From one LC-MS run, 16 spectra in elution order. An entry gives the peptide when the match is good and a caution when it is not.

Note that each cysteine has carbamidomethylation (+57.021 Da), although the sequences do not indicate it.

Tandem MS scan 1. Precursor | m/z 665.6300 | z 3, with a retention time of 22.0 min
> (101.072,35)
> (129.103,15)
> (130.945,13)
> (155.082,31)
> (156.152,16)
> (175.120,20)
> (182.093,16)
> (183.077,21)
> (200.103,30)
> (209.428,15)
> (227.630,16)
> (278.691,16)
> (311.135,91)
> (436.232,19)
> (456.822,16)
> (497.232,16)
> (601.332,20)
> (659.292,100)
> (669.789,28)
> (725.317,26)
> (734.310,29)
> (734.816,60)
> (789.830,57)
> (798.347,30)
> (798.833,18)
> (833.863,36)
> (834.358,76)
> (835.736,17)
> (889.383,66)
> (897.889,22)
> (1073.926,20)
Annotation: 175.12 = y1, 497.23 = y8^2, 669.79 = y11^2, 734.31 = y12^2, 798.35 = y13^2, 833.86 = y14^2, 897.89 = y15^2, 200.10 = b2, 789.83 = y13-17^2, 889.38 = y15-17^2, 182.09 = b2-18, 183.08 = b2-17, 311.14 = b3-17, 725.32 = b7-18, 101.07 = a1, 659.29 = precursor-18^3, 734.82 = y12^2 isotope, 834.36 = y14^2 isotope
Candidates, best first:
1) QAQAQESEEEEESRSTR isolated at M+1 90%
Formula: C76H124N26O37 | Matched intensity: 77% | Protein's organism: Homo sapiens | Neutral mass: 1993.868 Da (M+1 peak)

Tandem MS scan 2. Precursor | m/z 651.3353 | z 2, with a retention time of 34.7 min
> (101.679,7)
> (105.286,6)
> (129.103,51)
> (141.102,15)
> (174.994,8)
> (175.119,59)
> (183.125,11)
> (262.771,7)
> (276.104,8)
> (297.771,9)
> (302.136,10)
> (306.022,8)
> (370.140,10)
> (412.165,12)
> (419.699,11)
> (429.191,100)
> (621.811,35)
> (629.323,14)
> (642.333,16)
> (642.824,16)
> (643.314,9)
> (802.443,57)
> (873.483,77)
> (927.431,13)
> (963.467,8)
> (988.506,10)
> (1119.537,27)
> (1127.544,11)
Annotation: 175.12 = y1, 802.44 = y8, 873.48 = y9, 988.51 = y10, 1119.54 = y11, 183.13 = b1, 429.19 = b3, 927.43 = b9, 1127.54 = b11, 412.17 = b3-17, 419.70 = b8-18^2, 642.33 = precursor-18^2, 642.82 = precursor-17^2
Candidates, best first:
1) [Delta:H(2)C(2)]-RMDAPTSAAVTR 90%
Matched intensity: 67% | Neutral mass: 1300.656 Da

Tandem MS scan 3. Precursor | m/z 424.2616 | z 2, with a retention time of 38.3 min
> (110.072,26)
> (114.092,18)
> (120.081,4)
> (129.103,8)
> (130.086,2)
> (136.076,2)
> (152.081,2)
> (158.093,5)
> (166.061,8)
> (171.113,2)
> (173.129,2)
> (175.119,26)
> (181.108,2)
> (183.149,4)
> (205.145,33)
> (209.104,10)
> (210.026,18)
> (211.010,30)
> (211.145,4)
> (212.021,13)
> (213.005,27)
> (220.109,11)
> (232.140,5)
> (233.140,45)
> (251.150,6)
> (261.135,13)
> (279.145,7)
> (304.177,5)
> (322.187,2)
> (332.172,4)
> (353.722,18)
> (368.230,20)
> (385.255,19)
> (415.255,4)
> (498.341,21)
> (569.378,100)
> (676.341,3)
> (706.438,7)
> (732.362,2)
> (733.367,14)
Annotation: 175.12 = y1, 385.26 = y3, 498.34 = y4, 569.38 = y5, 706.44 = y6, 353.72 = y6^2, 279.15 = b2, 232.14 = b4^2, 158.09 = y1-17, 368.23 = y3-17, 261.14 = b2-18, 332.17 = b3-18, 114.09 = a1, 251.15 = a2, 322.19 = a3, 415.26 = precursor-18^2, 181.11 = internal HA-28, 183.15 = internal IP-28, 209.10 = internal HA, 211.15 = internal IP, 110.07 = H immonium
Candidates, best first:
1) [Acetyl]-VHAIPLR 90%
Formula: C39H66N12O9 | Matched intensity: 58% | Neutral mass: 846.509 Da

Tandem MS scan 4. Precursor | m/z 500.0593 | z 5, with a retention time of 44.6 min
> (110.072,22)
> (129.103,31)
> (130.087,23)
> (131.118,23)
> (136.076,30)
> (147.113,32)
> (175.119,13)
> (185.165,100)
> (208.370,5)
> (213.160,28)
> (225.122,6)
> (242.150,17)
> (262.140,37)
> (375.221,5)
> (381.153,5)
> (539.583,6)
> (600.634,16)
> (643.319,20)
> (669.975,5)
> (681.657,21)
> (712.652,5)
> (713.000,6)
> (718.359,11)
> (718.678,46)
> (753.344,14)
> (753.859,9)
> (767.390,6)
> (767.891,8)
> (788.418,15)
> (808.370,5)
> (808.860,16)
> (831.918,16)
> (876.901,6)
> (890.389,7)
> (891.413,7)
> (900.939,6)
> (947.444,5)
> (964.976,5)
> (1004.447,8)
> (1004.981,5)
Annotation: 147.11 = y1, 262.14 = y2, 375.22 = y3, 718.36 = y11^2, 767.89 = y12^2, 900.94 = y14^2, 964.98 = y16^2, 681.66 = y17^3, 213.16 = b2, 129.10 = y1-18, 130.09 = y1-17, 185.17 = a2, 242.15 = internal LQ, 110.07 = H immonium, 136.08 = Y immonium
Candidates, best first:
1) IVLQNGAHEVFNHREVN[Deamidated]YIDK 40%
2) IVLQNGAHEVFN[Deamidated]HREVNYIDK 35%
3) IVLQN[Deamidated]GAHEVFNHREVNYIDK 5%
The fragments leave the site open.
Neutral mass: 2495.260 Da

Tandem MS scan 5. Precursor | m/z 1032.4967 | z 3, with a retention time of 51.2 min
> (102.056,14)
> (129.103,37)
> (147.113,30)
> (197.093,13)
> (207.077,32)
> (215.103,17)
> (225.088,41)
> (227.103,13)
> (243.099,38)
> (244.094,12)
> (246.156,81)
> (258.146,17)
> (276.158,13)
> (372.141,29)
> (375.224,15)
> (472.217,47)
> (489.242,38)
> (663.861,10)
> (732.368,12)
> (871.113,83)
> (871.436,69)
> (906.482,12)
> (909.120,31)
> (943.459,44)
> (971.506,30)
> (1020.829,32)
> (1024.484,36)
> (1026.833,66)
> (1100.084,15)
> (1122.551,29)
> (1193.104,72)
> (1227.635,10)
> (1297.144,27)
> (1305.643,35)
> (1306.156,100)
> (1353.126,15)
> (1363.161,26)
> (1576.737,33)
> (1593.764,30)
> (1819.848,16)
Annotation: 147.11 = y1, 276.16 = y2, 375.22 = y3, 732.37 = y6, 1227.64 = y10, 663.86 = y11^2, 906.48 = y16^2, 1305.64 = y23^2, 243.10 = b2, 372.14 = b3, 129.10 = y1-18, 258.15 = y2-18, 1297.14 = y23-17^2, 225.09 = b2-18, 215.10 = a2, 1026.83 = precursor-17^3, 102.06 = E immonium, 1306.16 = y23^2 isotope
Candidates, best first:
1) [Acetyl]-EAENPEGEEKEAATLEVERPLPMEVEK 40%
Neutral mass: 3094.468 Da

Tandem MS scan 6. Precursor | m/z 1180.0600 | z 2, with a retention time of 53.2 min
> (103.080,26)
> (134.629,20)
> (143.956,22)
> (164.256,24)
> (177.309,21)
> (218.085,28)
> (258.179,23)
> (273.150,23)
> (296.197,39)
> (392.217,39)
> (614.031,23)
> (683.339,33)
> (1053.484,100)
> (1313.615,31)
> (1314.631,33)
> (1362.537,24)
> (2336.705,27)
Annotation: 392.22 = y4, 683.34 = y7, 1053.48 = y10, 1313.62 = y12, 296.20 = b3-18
Candidates, best first:
1) IVTVGSPAGDM[Oxidation]PYPCLGAYGTSK isolated at M+2 60%
Neutral mass: 2358.105 Da (M+2 peak)

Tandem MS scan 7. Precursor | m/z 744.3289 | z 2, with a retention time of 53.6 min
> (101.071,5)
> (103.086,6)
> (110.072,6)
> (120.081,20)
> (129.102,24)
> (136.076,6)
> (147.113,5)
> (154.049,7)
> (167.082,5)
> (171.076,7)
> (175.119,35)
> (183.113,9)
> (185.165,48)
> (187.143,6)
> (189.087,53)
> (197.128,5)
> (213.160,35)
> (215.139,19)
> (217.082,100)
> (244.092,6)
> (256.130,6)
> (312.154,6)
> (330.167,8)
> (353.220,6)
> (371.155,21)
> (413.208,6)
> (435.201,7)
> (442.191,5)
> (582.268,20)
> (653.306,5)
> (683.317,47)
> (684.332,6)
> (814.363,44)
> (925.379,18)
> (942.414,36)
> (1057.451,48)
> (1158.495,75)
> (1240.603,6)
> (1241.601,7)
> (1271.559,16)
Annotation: 175.12 = y1, 435.20 = y3, 582.27 = y4, 683.32 = y5, 814.36 = y6, 942.41 = y7, 1057.45 = y8, 1158.50 = y9, 1271.56 = y10, 217.08 = b2, 330.17 = b3, 925.38 = y7-17, 312.15 = b3-18, 413.21 = b4-18, 189.09 = a2, 187.14 = internal LT-28, 197.13 = internal LT-18, 215.14 = internal LT, 244.09 = internal DQ, 101.07 = Q immonium, 120.08 = F immonium
Candidates, best first:
1) SELTDQMTFMER 99%
Formula: C61H98N16O23S2 | Matched intensity: 73% | Protein's organism: Homo sapiens | Neutral mass: 1486.643 Da | Termini: one end was not made by the enzyme

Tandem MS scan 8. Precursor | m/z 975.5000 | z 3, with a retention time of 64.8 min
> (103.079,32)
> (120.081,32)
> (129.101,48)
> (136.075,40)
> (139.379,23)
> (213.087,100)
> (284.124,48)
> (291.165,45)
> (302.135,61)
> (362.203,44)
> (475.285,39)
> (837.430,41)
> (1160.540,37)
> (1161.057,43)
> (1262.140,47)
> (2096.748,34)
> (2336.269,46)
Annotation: 291.17 = y3, 362.20 = y4, 475.29 = y5, 1262.14 = y23^2, 302.14 = b3, 129.10 = y1-18, 213.09 = b2-18, 284.12 = b3-18, 120.08 = F immonium, 136.08 = Y immonium
Candidates, best first:
1) ETAVFINISRGDVVNQDDLYQALASGK isolated at M+1 60%
Neutral mass: 2923.478 Da (M+1 peak)

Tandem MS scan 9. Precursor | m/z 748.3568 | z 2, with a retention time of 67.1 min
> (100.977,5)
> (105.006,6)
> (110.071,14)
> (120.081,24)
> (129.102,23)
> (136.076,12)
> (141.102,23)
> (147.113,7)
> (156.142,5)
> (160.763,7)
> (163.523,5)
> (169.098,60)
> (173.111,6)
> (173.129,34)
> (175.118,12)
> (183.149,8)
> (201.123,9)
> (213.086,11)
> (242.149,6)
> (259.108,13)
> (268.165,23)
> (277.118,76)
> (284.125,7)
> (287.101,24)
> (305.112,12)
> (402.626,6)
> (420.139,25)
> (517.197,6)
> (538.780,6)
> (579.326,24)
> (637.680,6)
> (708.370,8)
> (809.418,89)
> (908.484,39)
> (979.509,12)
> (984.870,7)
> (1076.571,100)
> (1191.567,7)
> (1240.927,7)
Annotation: 175.12 = y1, 579.33 = y4, 708.37 = y5, 809.42 = y6, 908.48 = y7, 979.51 = y8, 1076.57 = y9, 538.78 = y9^2, 305.11 = b2, 420.14 = b3, 517.20 = b4, 287.10 = b2-18, 277.12 = a2, 141.10 = internal PA-28, 169.10 = internal PA, 173.13 = internal VT-28, 201.12 = internal VT, 213.09 = internal DP, 242.15 = internal IQ, 268.17 = internal PAV, 284.13 = internal DPA, 120.08 = F immonium, 136.08 = Y immonium
Candidates, best first:
1) [Acetyl]-DFDPAVTEYIQR 80%
Neutral mass: 1494.699 Da

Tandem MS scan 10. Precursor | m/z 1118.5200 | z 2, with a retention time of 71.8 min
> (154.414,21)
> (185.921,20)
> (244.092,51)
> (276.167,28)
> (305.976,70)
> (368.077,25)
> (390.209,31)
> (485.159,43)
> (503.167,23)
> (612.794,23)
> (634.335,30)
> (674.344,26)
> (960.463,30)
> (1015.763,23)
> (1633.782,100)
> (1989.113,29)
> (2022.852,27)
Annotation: 390.21 = y3, 634.34 = y5, 960.46 = y7, 1633.78 = y13, 244.09 = b2, 503.17 = b5, 485.16 = b5-18, 674.34 = internal PATYQI
Candidates, best first:
1) NEDGSVPATYQIYYMIGWK isolated at M+1 90%
Formula: C103H147N23O31S | Matched intensity: 55% | Protein's organism: Homo sapiens | Neutral mass: 2235.025 Da (M+1 peak)

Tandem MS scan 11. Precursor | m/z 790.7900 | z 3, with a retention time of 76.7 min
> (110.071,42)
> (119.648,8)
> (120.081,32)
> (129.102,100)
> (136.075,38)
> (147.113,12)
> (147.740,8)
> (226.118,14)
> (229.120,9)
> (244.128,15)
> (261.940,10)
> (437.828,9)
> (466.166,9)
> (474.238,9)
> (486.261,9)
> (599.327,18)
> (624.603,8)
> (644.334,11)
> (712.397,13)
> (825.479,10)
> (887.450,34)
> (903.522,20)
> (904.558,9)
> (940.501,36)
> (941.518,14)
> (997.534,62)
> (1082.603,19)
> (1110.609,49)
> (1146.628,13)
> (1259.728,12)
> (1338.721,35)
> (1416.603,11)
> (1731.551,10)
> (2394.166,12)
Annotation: 147.11 = y1, 903.52 = y8, 1259.73 = y11, 712.40 = b6, 825.48 = b7, 940.50 = b8, 997.53 = b9, 1110.61 = b10, 1338.72 = b12, 129.10 = y1-18, 644.33 = internal PTFQGL, 120.08 = F immonium
Candidates, best first:
1) IRAEELLDGILDKIPTFQGLK isolated at M+1 90%
Formula: C108H181N27O32 | Matched intensity: 54% | Protein's organism: Homo sapiens | Neutral mass: 2369.348 Da (M+1 peak)

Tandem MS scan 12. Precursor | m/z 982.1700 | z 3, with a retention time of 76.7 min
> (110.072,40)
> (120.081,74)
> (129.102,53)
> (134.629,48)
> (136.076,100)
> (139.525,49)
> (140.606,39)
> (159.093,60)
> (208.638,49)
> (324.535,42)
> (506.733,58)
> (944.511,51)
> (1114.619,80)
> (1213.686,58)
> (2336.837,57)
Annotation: 944.51 = y8, 1114.62 = y10, 1213.69 = y11, 506.73 = b9^2, 129.10 = y1-18, 110.07 = H immonium, 120.08 = F immonium, 136.08 = Y immonium, 159.09 = W immonium
Candidates, best first:
1) DGHFALEELAQAGYEVVGLDWTVAPKK isolated at M+1 60%
Neutral mass: 2943.488 Da (M+1 peak)

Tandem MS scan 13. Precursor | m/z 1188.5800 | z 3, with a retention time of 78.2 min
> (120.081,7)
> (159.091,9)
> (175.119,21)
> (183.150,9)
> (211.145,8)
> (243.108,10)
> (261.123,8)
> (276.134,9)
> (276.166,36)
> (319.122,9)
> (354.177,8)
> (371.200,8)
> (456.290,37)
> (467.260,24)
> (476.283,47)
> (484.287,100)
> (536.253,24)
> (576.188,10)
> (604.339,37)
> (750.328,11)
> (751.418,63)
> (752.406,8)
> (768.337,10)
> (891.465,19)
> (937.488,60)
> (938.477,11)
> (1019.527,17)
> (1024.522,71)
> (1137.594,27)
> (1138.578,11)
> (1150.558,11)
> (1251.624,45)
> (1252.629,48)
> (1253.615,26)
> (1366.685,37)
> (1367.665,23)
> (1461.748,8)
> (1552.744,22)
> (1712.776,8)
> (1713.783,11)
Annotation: 175.12 = y1, 276.17 = y2, 476.28 = y4, 604.34 = y5, 751.42 = y6, 937.49 = y7, 1024.52 = y8, 1137.59 = y9, 1252.63 = y10, 1366.69 = y11, 1552.74 = y12, 1712.78 = y13, 371.20 = b4, 484.29 = b5, 891.47 = b8, 1019.53 = b9, 1150.56 = b10, 1251.62 = b11, 1461.75 = b13, 354.18 = b4-17, 467.26 = b5-17, 456.29 = a5, 183.15 = internal IP-28, 211.15 = internal IP, 243.11 = internal GNA, 261.12 = internal PY, 276.13 = internal FQ, 536.25 = internal PYFQ, 576.19 = internal CWND, 768.34 = internal PYFQMT, 120.08 = F immonium, 159.09 = W immonium, 1713.78 = y13 isotope
Candidates, best first:
1) KGNAIPYFQMTPISTSLCWNDLSWFQSITR isolated at M+2 98%
Formula: C162H241N41O46S2 | Matched intensity: 90% | Protein's organism: Homo sapiens | Neutral mass: 3562.718 Da (M+2 peak)

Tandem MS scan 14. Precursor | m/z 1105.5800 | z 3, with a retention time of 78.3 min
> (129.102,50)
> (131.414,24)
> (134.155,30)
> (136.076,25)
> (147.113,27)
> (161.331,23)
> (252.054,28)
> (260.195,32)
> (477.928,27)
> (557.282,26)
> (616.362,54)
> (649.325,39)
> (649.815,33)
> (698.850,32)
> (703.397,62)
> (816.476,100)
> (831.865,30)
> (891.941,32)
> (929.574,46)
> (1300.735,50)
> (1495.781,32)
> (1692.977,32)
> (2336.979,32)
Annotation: 147.11 = y1, 260.20 = y2, 616.36 = y6, 703.40 = y7, 816.48 = y8, 929.57 = y9, 1300.74 = y12, 649.33 = b12^2, 698.85 = b13^2, 1495.78 = b14, 891.94 = b17^2, 129.10 = y1-18
Candidates, best first:
1) AKFPEHTIMAGNVVTGEMVEELILSGADIIK isolated at M+2 90%
Formula: C147H242N36O46S2 | Matched intensity: 64% | Protein's organism: Homo sapiens | Neutral mass: 3313.718 Da (M+2 peak)

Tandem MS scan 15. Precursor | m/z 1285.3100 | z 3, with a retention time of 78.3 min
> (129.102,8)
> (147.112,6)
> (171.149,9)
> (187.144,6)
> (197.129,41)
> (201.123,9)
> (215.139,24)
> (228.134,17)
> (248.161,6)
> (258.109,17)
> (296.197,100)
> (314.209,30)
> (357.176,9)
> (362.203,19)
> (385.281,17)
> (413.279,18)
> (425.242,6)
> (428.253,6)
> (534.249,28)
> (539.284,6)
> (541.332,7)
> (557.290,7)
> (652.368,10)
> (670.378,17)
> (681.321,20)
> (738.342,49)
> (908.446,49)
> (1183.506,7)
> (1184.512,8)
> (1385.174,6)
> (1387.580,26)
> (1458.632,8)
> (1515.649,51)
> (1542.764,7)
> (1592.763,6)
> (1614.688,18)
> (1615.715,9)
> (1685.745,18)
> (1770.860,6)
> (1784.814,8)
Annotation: 147.11 = y1, 248.16 = y2, 362.20 = y3, 534.25 = y5, 681.32 = y6, 738.34 = y7, 908.45 = y9, 1183.51 = y11, 1387.58 = y13, 1458.63 = y14, 1515.65 = y15, 1685.75 = y17, 1784.81 = y18, 1385.17 = y27^2, 1542.76 = y30^2, 215.14 = b2, 314.21 = b3, 413.28 = b4, 541.33 = b5, 670.38 = b6, 129.10 = y1-18, 197.13 = b2-18, 296.20 = b3-18, 652.37 = b6-18, 187.14 = a2, 385.28 = a4, 201.12 = internal TV, 228.13 = internal VQ, 258.11 = internal QE, 357.18 = internal VQE, 428.25 = internal TVVQ, 1184.51 = y11 isotope
Candidates, best first:
1) ITVVQEVDTVEICGALKNVVAVGAGFCDGLGFGDNTK isolated at M+1 70%
2) ITVVQEVDTVEICGALKN[Deamidated]VVAVGAGFCDGLGFGDNTK 25%
The extra dalton could be deamidation or an isotope peak.
Protein's organism: Homo sapiens | Neutral mass: 3852.908 Da (M+1 peak)

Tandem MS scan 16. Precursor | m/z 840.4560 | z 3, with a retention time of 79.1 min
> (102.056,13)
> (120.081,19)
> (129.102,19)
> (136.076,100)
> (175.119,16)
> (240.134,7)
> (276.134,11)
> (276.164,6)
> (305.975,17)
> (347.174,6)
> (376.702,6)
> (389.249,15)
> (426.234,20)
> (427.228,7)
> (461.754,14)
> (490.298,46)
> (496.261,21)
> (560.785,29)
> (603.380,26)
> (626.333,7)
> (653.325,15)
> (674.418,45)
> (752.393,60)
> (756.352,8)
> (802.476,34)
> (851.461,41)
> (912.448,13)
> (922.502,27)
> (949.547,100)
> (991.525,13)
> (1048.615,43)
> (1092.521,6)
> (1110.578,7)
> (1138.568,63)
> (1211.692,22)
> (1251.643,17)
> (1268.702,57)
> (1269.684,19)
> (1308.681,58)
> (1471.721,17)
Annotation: 175.12 = y1, 276.16 = y2, 389.25 = y3, 490.30 = y4, 603.38 = y5, 674.42 = y6, 802.48 = y7, 949.55 = y8, 1048.62 = y9, 1211.69 = y10, 1268.70 = y11, 427.23 = b3, 653.33 = b5, 752.39 = b6, 376.70 = b6^2, 851.46 = b7, 426.23 = b7^2, 922.50 = b8, 461.75 = b8^2, 1138.57 = b10, 1251.64 = b11, 626.33 = b11^2, 1308.68 = b12, 1471.72 = b13, 991.53 = b9-18, 496.26 = b9-18^2, 560.79 = b10-18^2, 1110.58 = a10, 276.13 = internal FQ, 347.17 = internal FQA, 102.06 = E immonium, 120.08 = F immonium, 136.08 = Y immonium
Candidates, best first:
1) [Acetyl]-LRDPEVVASELGYVFQAITLTR 70%
Neutral mass: 2518.346 Da

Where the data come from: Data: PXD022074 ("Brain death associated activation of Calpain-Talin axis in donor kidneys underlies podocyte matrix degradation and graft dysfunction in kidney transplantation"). organism=Homo sapiens. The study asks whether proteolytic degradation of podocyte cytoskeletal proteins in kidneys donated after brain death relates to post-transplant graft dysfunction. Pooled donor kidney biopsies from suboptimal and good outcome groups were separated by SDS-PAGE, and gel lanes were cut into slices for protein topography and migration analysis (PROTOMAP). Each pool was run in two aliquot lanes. Experimental condition: run type: fraction series; material: kidney cortex biopsy, pooled; fraction: gel slice 16. Enzyme: trypsin. For these measurements the instrument was Q Exactive HF.